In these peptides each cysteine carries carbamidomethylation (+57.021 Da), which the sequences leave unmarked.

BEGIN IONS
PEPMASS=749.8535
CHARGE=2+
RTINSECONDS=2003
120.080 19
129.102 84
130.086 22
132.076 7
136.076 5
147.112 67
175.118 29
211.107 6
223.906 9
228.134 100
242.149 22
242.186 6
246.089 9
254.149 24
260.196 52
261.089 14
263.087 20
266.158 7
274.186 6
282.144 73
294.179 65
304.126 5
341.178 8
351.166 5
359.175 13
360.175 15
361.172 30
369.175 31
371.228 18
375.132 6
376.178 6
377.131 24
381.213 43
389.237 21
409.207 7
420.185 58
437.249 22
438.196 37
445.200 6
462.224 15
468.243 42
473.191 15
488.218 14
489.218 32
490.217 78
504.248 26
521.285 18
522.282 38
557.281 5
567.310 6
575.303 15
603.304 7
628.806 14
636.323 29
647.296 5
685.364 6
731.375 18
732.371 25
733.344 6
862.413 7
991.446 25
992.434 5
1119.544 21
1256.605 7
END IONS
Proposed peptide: NQHKEYFDYVR
Assignment confidence: 90%
Calculated mass: 1497.7001 Da
Precursor error: -5.1 ppm
Matched intensity: 10%
Cleavages seen: 7 of 10
Source protein: Phytanoyl-CoA hydroxylase-interacting protein-like (Phyhipl, Q8BGT8)
Taxon: Mus musculus
Stretches of unproven order: N1-Q2, Y6-D8
Matched peaks: 120.080 is immonium F, 136.076 is immonium Y, 175.118 is y1, 274.186 is y2, 437.249 is y3, 628.806 is y9++, 862.413 is y6, 991.446 is y7, 1119.544 is y8, 1256.605 is y9

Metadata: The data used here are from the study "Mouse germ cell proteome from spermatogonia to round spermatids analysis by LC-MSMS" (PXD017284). The sample comes from Mus musculus. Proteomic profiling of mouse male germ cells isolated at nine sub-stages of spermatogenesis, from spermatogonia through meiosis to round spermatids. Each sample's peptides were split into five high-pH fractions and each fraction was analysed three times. Sample details: material: male germ cells; fraction: fraction 2. The digest was prepared with trypsin. Setup: Q Exactive HF, HCD.